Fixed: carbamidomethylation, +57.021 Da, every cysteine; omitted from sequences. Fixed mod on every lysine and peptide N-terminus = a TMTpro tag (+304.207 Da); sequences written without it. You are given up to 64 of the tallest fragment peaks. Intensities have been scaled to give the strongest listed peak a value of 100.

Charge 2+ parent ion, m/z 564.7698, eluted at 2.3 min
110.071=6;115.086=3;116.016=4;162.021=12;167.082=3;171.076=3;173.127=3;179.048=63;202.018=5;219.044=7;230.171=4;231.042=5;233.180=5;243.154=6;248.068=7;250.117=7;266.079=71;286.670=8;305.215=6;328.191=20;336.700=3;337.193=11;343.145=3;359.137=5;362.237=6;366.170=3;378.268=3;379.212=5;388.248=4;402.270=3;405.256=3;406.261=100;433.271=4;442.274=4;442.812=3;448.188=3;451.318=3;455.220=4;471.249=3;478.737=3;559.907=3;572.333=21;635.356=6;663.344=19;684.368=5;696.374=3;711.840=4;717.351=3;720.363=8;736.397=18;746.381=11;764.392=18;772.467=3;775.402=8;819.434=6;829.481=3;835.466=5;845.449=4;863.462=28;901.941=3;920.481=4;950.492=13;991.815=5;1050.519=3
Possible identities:
#1 TPCTVSC (95%)
Mods: only the fixed ones; Elemental formula: C39[13C]7H78N10[15N]2O16S2; Calculated monoisotopic mass: 1127.5276 Da; Mass error: -2.2 ppm; Share of listed intensity explained: 61%; Species: Homo sapiens; Precursor neutral mass: 1127.525 Da; Residues whose order the peaks leave open: P2-C3
Identified fragments:
406.26	b1
266.08	y2
179.05	y1
863.46	b5
663.34	b3
764.39	b4
736.40	a4
950.49	b6
746.38	b4-H2O
248.07	y2-H2O
635.36	a3
305.22	tag ion
835.47	a5
359.14	int(PCT)
845.45	b5-H2O
448.19	y4-H2O
378.27	a1

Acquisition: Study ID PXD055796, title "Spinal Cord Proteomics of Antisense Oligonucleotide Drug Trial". Sample organism: Homo sapiens. The sample: run type: fraction series; material: spinal cord tissue; extract: high-pH reversed-phase peptide fraction; fraction: 55. Proteins were proteolysed with trypsin. The fragmentation method was HCD, and the measurements were made on Orbitrap Astral.